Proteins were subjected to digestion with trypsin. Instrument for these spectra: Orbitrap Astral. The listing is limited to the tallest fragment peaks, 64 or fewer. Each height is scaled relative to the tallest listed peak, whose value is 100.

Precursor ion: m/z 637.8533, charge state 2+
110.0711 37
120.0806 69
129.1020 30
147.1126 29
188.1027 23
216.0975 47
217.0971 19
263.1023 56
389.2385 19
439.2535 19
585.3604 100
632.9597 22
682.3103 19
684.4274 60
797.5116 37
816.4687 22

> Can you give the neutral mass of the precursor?
Evaluating 2 × (m/z − 1.00728) gives 1273.692 Da.

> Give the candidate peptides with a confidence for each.
#1 FDSQIVPVELK - 99%

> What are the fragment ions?
  147.11 y1
  389.24 y3
  585.36 y5
  684.43 y6
  797.51 y7
  263.10 b2
  129.10 y1-H2O
  188.10 internal SQ-CO
  216.10 internal SQ
  439.25 internal PVEL
  120.08 imm. F